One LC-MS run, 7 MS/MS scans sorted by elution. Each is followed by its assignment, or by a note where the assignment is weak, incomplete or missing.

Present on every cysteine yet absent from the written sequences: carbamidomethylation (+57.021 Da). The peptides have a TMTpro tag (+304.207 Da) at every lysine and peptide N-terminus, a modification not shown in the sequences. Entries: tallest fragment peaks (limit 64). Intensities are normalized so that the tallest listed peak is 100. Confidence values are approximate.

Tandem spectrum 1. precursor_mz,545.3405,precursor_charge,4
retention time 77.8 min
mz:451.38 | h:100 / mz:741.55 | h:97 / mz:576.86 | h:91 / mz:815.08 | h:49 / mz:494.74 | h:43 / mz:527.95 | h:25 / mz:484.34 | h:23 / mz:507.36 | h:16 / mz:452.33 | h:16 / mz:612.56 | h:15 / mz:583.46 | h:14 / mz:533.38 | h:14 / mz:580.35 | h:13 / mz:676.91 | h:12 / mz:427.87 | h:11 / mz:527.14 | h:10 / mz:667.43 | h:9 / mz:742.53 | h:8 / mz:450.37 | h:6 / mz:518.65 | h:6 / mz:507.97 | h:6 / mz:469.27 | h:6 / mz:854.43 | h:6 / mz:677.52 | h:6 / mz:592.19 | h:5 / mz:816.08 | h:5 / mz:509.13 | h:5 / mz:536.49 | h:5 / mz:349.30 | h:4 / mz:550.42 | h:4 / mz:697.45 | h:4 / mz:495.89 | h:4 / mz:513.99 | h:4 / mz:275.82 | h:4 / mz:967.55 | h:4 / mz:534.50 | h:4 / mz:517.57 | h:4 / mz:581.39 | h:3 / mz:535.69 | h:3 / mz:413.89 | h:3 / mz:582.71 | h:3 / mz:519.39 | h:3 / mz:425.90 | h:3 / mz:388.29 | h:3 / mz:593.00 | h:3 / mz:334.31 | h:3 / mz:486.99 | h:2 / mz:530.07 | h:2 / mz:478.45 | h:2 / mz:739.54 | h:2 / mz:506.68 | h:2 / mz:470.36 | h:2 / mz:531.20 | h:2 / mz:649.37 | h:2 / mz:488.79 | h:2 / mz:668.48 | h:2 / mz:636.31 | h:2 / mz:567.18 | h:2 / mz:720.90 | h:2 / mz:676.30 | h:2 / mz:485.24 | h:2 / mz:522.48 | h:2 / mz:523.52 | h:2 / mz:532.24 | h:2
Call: LKYPLEEFVK
Assignment confidence: 0.99
Formula: C86[13C]21H171N15[15N]6O25 | Theoretical neutral mass: 2177.3282 Da | Intensity explained: 48% | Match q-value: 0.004
Ions assigned: 451.38 = y1 | 452.33 = y1 M+1 | 478.45 = y5^2 | 507.36 = b3^2 | 533.38 = y2-17 | 534.50 = y2-17 M+1 | 550.42 = y2 | 583.46 = y7^2 | 612.56 = b5^2 | 676.91 = b6^2 | 697.45 = y3 | 741.55 = b7^2 | 815.08 = b8^2

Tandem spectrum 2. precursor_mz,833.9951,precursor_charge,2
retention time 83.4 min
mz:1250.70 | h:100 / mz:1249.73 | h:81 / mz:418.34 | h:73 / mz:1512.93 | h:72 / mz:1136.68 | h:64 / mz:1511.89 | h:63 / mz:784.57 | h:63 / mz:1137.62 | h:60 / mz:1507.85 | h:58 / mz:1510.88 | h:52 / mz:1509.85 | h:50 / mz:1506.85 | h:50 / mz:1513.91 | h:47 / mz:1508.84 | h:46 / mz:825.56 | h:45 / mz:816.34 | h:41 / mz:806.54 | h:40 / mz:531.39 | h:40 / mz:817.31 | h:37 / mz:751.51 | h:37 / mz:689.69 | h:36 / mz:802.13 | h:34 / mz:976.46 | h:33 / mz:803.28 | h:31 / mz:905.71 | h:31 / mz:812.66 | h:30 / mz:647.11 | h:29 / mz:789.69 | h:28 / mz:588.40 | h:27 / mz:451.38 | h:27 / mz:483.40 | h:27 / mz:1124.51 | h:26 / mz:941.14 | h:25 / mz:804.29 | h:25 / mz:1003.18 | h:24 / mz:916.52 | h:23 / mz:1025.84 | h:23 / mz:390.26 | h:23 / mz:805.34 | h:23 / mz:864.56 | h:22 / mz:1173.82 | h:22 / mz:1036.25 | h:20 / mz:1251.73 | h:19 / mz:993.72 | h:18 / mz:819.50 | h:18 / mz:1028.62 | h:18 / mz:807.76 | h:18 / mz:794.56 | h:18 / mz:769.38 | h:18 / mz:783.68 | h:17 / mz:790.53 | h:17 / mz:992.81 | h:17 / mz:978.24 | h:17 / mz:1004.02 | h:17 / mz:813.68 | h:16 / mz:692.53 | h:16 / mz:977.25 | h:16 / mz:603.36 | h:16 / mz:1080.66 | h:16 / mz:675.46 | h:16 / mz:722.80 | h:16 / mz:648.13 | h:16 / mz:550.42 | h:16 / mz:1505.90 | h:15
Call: ILGYLNTNVLSR
Assignment confidence: 0.99
Formula: C69[13C]7H128N18[15N]2O21 | Theoretical neutral mass: 1665.9738 Da | Intensity explained: 19% | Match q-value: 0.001
Ions assigned: 390.26 = a1 | 418.34 = b1 | 531.39 = b2 | 588.40 = y5 or b3 | 751.51 = b4 | 864.56 = b5 | 916.52 = y8 | 1136.68 = y10 | 1249.73 = y11

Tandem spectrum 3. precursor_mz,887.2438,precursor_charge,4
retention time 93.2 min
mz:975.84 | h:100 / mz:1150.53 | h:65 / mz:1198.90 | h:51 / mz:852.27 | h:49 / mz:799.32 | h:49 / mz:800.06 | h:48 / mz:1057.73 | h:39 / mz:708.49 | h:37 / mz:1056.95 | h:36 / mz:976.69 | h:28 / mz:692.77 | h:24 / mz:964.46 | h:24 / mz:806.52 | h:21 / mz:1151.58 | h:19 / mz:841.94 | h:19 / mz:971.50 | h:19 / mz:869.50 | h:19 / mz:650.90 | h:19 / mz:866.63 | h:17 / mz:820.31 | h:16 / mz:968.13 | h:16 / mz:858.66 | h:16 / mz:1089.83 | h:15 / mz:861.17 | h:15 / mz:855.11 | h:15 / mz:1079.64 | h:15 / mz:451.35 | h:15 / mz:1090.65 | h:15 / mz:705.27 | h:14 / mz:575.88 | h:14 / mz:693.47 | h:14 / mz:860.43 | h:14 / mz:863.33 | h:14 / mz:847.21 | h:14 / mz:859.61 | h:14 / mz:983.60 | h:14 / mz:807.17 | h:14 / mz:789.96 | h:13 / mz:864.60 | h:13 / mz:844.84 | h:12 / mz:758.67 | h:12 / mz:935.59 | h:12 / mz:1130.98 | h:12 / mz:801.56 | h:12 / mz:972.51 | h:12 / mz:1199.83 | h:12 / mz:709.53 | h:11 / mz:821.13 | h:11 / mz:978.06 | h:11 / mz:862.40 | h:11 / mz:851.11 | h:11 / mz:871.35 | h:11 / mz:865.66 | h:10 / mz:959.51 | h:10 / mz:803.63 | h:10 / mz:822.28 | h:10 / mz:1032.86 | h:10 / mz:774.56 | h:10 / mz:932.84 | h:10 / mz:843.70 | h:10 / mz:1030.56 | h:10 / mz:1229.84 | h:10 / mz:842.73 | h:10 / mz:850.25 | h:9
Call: MAVDQDWPSVYPVAAPFKPSAVPLPVR
Assignment confidence: 0.90
Formula: C154[13C]14H259N35[15N]4O42S | Theoretical neutral mass: 3544.9402 Da | Intensity explained: 26% | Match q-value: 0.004
Ions assigned: 841.94 = y13^2 | 935.59 = y9 | 964.46 = b6 | 968.13 = b15^2 | 975.84 = y16^2 | 1056.95 = y17^2 | 1150.53 = b7 or y19^2 | 1198.90 = y20^2

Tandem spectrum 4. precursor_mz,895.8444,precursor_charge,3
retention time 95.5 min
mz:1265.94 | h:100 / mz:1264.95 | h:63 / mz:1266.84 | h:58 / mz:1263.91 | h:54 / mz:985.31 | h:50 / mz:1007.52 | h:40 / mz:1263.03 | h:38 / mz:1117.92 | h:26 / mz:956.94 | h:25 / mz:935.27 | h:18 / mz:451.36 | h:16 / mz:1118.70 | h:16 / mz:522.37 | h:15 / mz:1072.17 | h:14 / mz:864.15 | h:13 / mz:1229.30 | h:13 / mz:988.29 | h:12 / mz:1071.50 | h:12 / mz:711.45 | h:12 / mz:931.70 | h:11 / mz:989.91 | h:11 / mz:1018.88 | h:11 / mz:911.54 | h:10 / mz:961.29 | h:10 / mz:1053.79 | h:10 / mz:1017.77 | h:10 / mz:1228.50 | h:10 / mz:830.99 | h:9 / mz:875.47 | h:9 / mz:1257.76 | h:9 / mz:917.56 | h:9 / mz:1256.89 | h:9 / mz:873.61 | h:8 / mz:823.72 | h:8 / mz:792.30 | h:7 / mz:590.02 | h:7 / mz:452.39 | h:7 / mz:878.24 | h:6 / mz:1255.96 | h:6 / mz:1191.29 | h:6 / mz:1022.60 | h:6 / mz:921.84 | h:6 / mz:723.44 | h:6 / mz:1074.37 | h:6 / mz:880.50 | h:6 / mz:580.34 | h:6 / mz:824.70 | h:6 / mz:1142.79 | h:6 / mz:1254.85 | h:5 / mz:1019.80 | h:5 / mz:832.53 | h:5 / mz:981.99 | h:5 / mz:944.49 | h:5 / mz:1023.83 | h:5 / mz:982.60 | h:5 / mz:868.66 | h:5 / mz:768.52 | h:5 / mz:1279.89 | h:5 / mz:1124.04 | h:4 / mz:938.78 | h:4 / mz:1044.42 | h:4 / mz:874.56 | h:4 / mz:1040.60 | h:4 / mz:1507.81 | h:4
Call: FSLASVLRPLQEESIMEK
Assignment confidence: 0.99
Formula: C108[13C]14H203N25[15N]4O35S | Theoretical neutral mass: 2684.5068 Da | Intensity explained: 18% | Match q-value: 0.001
Ions assigned: 451.36 = y1 | 580.34 = y2 | 590.02 = b8^2 | 711.45 = y3 | 723.44 = b4 | 832.53 = y11^2 | 911.54 = y5 | 931.70 = b14^2 | 938.78 = y13^2 | 981.99 = y14^2 | 988.29 = b15^2 | 1017.77 = y15^2 | 1040.60 = y6 | 1053.79 = b16^2 | 1074.37 = y16^2 | 1117.92 = y17^2 | 1257.76 = b9-18 | 1507.81 = y10

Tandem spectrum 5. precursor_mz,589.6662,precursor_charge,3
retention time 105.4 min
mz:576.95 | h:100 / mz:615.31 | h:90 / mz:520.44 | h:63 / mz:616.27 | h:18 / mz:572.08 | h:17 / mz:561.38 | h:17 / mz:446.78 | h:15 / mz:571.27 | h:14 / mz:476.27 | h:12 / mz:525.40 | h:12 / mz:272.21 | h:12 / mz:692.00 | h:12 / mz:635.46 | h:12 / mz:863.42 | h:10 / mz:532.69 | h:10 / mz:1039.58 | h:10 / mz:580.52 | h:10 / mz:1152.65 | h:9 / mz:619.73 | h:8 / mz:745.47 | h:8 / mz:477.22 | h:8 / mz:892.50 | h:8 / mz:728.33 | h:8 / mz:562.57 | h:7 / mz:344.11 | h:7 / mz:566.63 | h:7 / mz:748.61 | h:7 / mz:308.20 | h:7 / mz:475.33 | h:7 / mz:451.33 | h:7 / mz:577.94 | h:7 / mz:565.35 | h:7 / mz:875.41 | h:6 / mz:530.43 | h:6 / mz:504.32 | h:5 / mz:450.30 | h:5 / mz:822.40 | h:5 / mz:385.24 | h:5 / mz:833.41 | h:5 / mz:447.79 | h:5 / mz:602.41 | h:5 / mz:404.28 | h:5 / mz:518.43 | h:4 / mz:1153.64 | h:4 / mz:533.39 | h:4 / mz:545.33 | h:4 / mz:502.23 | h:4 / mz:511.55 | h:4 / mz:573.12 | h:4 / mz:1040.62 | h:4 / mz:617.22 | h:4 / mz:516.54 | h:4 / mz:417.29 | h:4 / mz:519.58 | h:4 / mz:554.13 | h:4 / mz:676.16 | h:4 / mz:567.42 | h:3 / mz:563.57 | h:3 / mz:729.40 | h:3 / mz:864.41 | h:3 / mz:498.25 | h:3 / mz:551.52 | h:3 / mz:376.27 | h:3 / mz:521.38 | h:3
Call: VLEVFFIPMDPR
Assignment confidence: 0.99
Formula: C78[13C]7H132N16[15N]2O20S | Theoretical neutral mass: 1765.9762 Da | Intensity explained: 56% | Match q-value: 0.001
Ions assigned: 272.21 = y2 | 376.27 = a1 | 404.28 = b1 | 446.78 = b5^2 | 520.44 = b6^2 | 561.38 = y9^2 | 576.95 = b7^2 | 615.31 = y5 | 616.27 = y5 M+1 | 728.33 = y6 | 729.40 = y6 M+1 | 745.47 = b4 | 875.41 = y7 | 892.50 = b5 | 1039.58 = b6 | 1040.62 = b6 M+1 | 1152.65 = b7 | 1153.64 = b7 M+1

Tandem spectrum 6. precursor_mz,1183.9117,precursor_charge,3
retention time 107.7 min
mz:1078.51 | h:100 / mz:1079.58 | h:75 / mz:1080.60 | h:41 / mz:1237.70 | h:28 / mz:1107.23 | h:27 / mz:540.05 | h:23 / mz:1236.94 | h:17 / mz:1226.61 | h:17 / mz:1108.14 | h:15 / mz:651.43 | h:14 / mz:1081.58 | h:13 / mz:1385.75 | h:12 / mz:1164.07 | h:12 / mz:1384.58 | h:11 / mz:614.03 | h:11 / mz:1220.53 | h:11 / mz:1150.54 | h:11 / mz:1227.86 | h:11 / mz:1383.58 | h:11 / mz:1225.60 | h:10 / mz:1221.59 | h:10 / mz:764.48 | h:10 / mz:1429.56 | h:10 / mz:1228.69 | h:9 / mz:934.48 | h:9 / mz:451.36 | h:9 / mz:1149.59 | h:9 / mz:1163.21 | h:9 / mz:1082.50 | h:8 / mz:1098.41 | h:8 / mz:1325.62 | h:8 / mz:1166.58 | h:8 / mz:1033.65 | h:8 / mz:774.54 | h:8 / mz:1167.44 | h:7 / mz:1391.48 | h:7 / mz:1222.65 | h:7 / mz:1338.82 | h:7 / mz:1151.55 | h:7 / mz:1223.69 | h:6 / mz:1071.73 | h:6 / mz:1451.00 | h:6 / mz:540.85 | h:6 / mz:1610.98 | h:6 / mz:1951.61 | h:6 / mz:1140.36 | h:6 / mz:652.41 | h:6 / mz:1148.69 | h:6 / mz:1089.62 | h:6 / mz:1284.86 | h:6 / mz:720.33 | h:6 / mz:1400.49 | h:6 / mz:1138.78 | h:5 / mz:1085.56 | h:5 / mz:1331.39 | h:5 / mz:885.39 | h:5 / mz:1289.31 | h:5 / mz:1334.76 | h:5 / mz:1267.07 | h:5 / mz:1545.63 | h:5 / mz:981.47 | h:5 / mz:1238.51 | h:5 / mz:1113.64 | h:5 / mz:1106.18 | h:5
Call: VEQLCSGAAYCQFMDM(+15.99)LFPGCISLK
Assignment confidence: 0.55
Lower-ranked matches: VEQLCSGAAYCQFM(+15.99)DMLFPGCISLK 0.45
The peaks do not settle the modification site.
Ions assigned for the leading candidate: 451.36 = y1 | 540.05 = y7^2 or b7^2 | 651.43 = y3 | 652.41 = y3 M+1 | 764.48 = y4 | 774.54 = b4 | 934.48 = b5 | 981.47 = y6 | 1078.51 = b7 or y7 | 1149.59 = b8 | 1163.21 = b17^2 | 1220.53 = b9 | 1221.59 = b9 M+1 | 1225.60 = y8 | 1236.94 = y18^2 or b18^2 | 1338.82 = y9 | 1383.58 = b10 | 1384.58 = b21-18^2

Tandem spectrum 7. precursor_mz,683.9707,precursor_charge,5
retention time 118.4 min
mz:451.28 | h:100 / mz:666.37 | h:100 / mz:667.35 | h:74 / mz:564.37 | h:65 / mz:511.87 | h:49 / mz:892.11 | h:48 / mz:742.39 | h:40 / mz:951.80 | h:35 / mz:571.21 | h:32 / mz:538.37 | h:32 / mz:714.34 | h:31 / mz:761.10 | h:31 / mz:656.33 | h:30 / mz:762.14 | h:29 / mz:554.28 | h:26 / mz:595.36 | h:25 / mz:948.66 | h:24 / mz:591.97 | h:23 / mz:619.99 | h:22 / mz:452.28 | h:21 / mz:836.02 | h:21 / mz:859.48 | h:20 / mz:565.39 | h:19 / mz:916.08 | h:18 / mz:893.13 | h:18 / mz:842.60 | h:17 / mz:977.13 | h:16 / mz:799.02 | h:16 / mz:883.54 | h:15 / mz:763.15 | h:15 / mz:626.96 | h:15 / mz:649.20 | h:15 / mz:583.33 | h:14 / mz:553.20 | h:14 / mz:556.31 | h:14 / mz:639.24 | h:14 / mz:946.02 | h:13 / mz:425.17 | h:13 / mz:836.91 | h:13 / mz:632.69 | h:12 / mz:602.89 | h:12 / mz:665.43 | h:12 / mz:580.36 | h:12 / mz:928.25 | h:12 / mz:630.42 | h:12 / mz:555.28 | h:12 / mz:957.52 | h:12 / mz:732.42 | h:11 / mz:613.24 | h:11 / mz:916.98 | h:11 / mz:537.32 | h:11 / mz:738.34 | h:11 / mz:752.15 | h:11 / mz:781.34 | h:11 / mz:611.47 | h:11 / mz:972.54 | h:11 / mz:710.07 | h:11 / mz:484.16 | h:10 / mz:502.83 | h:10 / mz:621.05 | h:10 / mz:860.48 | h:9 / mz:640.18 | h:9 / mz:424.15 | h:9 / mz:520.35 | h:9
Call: VLLDNYCFPENLLGMQEAIQQAIK
Assignment confidence: 0.90
Formula: C141[13C]14H249N33[15N]4O44S2 | Theoretical neutral mass: 3414.8177 Da | Intensity explained: 28% | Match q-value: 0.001
Ions assigned: 451.28 = y1 | 452.28 = y1 M+1 | 538.37 = y7^2 | 564.37 = y2 | 565.39 = y2 M+1 | 630.42 = b3 | 761.10 = y11^2 | 859.48 = b5 | 860.48 = b5 M+1 | 892.11 = b12^2 | 948.66 = b13^2 | 977.13 = b14^2

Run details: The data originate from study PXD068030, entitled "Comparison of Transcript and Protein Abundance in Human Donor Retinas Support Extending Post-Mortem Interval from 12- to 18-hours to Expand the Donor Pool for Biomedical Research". The biological source of the sample is Homo sapiens. Sample details: material: retina (macular punch inferior to fovea); mixed in multiplex: post-mortem interval 12 h and 18 h, 7 donors; fraction: high pH fraction 34% acetonitrile. The protease here was trypsin. Which instrument and fragmentation? Orbitrap Eclipse and CID. Expect fragment mass errors of up to 0.5 m/z.